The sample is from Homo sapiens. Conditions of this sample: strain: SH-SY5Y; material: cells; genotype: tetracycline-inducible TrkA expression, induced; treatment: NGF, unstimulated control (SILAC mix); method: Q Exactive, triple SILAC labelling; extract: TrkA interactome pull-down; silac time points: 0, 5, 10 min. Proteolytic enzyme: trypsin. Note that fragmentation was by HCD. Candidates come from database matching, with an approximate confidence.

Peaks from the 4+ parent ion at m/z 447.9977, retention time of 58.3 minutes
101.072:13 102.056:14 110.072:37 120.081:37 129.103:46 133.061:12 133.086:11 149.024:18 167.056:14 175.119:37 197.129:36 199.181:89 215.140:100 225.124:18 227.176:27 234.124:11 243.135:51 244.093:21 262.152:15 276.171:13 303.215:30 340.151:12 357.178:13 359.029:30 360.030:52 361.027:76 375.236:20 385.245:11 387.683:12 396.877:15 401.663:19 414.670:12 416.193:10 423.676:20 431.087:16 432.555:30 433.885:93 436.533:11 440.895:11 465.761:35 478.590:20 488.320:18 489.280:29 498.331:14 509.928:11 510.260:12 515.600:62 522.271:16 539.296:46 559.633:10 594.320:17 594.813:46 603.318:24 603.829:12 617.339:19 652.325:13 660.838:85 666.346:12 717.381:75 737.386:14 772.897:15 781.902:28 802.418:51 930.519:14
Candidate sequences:
1) ILELDQFKGQQGQ(+0.98)KR - fairly confident, 95%
Chemical formula: C78H129N23O25; Error: +4.9 ppm; Matched intensity: 52%; Backbone bonds with an ion: 10 of 14; Protein match: X-ray repair cross-complementing protein 6 (XRCC6, P12956); Protein positions: 116-130; Species: Homo sapiens; Observed mass: 1787.962 Da; Order taken from the database: D5-Q6, G9-Q10, G12-Q13
Fragment ions: 215.140 (internal LE-CO), 199.181 (a2), 660.838 (y11 2+), 717.381 (y12 2+), 243.135 (internal LE), 802.418 (y7), 594.813 (y10-NH3 2+), 539.296 (y9 2+), 175.119 (y1), 120.081 (immonium F), 465.761 (y8 2+), 303.215 (y2), 489.280 (y4), 781.902 (y13 2+), 227.176 (b2), 244.093 (internal DQ), 478.590 (y12 3+), 617.339 (y5), 225.124 (internal LE-H2O), 772.897 (y13-H2O 2+), 102.056 (immonium E), 930.519 (y8), 101.072 (immonium Q), 357.178 (internal LDQ), 276.171 (internal FK), 652.325 (y11-NH3 2+), 440.895 (y11 3+)